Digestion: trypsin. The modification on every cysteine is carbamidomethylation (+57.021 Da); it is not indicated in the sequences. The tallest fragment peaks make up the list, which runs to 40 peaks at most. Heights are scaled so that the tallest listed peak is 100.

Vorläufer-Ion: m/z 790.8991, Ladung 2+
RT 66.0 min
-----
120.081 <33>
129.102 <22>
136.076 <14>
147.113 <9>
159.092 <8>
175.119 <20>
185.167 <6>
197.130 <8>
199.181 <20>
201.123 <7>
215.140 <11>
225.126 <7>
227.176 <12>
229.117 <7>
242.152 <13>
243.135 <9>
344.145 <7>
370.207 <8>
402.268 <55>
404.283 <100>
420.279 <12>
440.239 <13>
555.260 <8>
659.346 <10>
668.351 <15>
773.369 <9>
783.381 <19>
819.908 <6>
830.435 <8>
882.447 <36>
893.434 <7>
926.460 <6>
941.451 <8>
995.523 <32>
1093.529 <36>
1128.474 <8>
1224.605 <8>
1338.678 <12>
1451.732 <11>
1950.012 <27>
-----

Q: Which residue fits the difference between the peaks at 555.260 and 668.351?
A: Delta = 113.091; match: leucine or isoleucine (L/I) (residue mass 113.084).

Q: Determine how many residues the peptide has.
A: A total of 13 residues.

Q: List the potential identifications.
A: ELDDLLVDLDHQR - confident

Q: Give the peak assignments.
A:
mz,ion
175.119,y1
215.140,a2
225.126,b2-H2O
243.135,b2
344.145,internal-LDD
440.239,y3
555.260,y4
668.351,y5
783.381,y6
882.447,y7
995.523,y8
1338.678,y11
1451.732,y12

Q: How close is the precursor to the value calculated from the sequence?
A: The calculated m/z comes out at 790.8994, for an error of -0.3 ppm.